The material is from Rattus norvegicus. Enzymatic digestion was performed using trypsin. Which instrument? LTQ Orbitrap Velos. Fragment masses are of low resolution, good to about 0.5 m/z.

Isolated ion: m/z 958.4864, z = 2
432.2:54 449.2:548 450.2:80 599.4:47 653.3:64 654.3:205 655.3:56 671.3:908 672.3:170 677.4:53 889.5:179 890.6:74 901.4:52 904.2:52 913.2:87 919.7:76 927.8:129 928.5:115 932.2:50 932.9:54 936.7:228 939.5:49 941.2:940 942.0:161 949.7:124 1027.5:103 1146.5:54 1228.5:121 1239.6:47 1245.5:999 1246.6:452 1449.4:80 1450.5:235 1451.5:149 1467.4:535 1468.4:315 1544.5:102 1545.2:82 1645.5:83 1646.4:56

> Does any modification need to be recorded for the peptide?
Reportable modification: yes; carbamidomethylation on C15.

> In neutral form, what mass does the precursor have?
1914.958 Da; that is (m/z − 1.00728) times 2.

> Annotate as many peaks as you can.
449.2 (y_3 +NC(cam)R), 677.4 (y_5 +LD), 889.5 (y_7 +LV), 1146.5 (y_9 +KE), 1245.5 (y_10 +V), 1645.5 (y_14), 901.4 (y_15^2+ +R), 671.3 (b_6), 1027.5 (b_9 +VKE), 1239.6 (b_11 +LV), 432.2 (y_3-NH3), 1228.5 (y_10-NH3), 653.3 (b_6-H2O), 654.3 (b_6-NH3), 949.7 (precursor-H2O^2+), 450.2 (y_3 iso1), 655.3 (b_6-NH3 iso1), 672.3 (b_6 iso1), 890.6 (y_7 iso1), 1246.6 (y_10 iso1), 1646.4 (y_14 iso1)

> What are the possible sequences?
NRTPSDVKELVLDNC(cam)R
Confidence in the match: 0.99

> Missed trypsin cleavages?
2 in total, after R2 and K8.

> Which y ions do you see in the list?
y3, y5, y7, y9, y10, y14 and y15.

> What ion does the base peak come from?
The signal at m/z 1245.5 corresponds to y_10, namely the last 10 residues (VKELVLDNCR), charge 1+.